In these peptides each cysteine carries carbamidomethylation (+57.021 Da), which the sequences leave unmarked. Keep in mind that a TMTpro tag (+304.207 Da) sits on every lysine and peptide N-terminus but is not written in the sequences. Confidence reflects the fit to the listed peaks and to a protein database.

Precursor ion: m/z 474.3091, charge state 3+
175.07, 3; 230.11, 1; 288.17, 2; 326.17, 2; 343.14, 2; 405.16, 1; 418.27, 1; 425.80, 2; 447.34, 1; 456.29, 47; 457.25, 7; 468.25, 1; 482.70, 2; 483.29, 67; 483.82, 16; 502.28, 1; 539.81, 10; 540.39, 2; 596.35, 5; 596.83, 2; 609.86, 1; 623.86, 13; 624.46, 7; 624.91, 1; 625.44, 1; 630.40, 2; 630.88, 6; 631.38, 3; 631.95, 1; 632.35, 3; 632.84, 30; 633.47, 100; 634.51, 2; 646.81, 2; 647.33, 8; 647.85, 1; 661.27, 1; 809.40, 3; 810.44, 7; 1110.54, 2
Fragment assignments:
mz,ion
175.07,y1
456.29,y4
483.29,b3^2
539.81,b4^2
623.86,b6^2
457.25,y4+i
Proposed sequence: LKDLPAR
Estimated probability: 99%
Modifications: only the fixed ones | Elemental formula: C52[13C]14H115N13[15N]4O16 | Calculated monoisotopic mass: 1419.9059 Da | Intensity explained: 40% | From protein: Cytochrome (KY5_6932, A0A291QJF7) | Position in protein: 444-450 | Protein's organism: Streptomyces formicae | Measured neutral mass: 1419.905 Da

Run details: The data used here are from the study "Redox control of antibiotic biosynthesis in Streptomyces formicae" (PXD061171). The sample analysed here came from Streptomyces formicae. Experimental condition: material: whole-cell biomass; medium: SFM agar; time: 5 days growth. The enzyme used for digestion was trypsin. Spectra from Orbitrap Eclipse, fragmentation method CID. MS2 resolution: low (0.5 m/z tolerance).